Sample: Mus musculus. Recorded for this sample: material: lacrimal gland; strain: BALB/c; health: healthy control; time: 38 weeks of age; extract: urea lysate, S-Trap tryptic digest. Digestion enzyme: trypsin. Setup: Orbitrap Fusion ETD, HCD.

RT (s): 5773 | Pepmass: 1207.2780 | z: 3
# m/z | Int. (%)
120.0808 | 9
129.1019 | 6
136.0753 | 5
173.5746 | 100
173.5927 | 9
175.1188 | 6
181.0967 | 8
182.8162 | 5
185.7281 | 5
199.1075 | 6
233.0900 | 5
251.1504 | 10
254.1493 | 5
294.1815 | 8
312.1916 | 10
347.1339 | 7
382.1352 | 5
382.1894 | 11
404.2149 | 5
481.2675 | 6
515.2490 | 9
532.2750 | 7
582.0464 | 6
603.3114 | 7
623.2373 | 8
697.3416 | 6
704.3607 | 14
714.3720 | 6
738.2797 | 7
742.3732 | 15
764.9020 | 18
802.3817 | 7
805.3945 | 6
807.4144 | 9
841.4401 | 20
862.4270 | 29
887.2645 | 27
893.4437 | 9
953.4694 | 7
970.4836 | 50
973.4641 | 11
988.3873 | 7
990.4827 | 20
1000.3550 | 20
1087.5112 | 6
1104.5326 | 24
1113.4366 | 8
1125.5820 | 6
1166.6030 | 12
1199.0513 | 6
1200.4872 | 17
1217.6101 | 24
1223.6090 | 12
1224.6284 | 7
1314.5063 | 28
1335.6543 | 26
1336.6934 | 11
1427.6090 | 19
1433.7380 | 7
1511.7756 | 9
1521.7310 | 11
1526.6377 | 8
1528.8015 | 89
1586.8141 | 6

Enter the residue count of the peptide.
32 residues in total.

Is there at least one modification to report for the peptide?
No modification to report.

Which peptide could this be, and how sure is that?
- LHMVNFVEPVGLNYSMFIPTLLNQGTTAQQEK (prob. 0.99)

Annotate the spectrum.
404.2149 is y3+, 532.2750 is y4+, 603.3114 is y5+, 704.3607 is y6+, 805.3945 is y7+, 862.4270 is y8+, 990.4827 is y9+, 1104.5326 is y10+, 1217.6101 is y11+, 1528.8015 is y14+, 764.9020 is y14++, 251.1504 is b2+, 382.1894 is b3+, 481.2675 is b4+, 742.3732 is b6+, 841.4401 is b7+, 970.4836 is b8+, 1166.6030 is b10+, 1223.6090 is b11+, 1336.6934 is b12+, 807.4144 is b14++, 129.1019 is y1-H2O+, 515.2490 is y4-NH3+, 973.4641 is y9-NH3+, 1087.5112 is y10-NH3+, 1511.7756 is y14-NH3+, 953.4694 is b8-NH3+, 1433.7380 is b13-NH3+, 714.3720 is a6+, 181.0967 is internal-PT-H2O, 199.1075 is internal-PT, 254.1493 is internal-PVG, 294.1815 is internal-IPT-H2O, 312.1916 is internal-IPT, 120.0808 is immonium F, 136.0753 is immonium Y

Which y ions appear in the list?
y3, y4, y5, y6, y7, y8, y9, y10, y11 and y14.

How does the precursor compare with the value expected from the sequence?
Theoretical m/z = 1207.2811, thus error = -2.6 ppm.

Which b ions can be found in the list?
b2, b3, b4, b6, b7, b8, b10, b11, b12 and b14.